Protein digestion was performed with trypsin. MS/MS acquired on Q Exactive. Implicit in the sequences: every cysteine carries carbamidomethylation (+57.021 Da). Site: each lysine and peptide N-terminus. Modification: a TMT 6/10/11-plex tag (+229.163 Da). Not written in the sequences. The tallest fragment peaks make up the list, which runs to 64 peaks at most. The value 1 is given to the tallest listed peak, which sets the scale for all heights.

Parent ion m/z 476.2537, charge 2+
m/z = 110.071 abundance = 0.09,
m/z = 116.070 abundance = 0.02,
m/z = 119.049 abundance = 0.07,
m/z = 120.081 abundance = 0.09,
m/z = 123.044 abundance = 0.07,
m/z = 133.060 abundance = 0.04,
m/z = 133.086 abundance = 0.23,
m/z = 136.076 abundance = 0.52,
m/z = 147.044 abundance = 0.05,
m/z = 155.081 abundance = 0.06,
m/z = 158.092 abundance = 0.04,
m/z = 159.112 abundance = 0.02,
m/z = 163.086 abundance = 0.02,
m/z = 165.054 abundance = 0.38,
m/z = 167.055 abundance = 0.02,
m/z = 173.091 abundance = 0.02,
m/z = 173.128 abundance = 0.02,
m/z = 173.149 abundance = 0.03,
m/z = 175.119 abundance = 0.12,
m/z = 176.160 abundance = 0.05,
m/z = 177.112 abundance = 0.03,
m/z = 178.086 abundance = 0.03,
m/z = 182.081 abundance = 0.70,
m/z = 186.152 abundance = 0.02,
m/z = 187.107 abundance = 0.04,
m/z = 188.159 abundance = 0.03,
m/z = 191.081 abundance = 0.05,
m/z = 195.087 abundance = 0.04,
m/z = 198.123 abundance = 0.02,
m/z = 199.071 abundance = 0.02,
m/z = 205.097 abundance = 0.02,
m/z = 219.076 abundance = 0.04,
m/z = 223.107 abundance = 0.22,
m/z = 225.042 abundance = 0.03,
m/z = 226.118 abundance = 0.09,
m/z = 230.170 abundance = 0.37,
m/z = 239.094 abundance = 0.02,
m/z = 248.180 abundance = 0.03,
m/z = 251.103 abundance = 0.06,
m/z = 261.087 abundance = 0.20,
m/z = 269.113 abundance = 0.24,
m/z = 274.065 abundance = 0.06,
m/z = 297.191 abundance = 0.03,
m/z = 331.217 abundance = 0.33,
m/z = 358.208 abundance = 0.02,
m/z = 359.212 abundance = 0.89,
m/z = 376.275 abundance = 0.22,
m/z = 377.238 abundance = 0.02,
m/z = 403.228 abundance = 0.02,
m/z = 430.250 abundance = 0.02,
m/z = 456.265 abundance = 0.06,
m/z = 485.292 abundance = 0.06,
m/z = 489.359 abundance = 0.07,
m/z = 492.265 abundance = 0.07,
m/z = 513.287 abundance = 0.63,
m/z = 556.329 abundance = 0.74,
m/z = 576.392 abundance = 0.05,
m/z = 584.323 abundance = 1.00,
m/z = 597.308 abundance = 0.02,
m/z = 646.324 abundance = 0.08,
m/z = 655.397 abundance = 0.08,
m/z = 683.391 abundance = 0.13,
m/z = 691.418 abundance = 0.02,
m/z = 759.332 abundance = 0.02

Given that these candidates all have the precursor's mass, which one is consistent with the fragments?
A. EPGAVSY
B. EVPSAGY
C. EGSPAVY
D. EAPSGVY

Result: A, EPGAVSY. Matched fragment ions of the b and y series: 7 for A, 2 for B, 2 for C and 3 for D.

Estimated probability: 0.99
Fragment annotation:
- 136.076: immonium Y
- 155.081: int. PG
- 159.112: int. VS-CO
- 182.081: y1+
- 187.107: int. VS
- 226.118: int. PGA
- 230.170: whole tag
- 251.103: y2-H2O+
- 269.113: y2+
- 331.217: a1+
- 359.212: b1+
- 456.265: b2+
- 485.292: a3+
- 513.287: b3+
- 556.329: a4+
- 584.323: b4+
- 655.397: a5+
- 683.391: b5+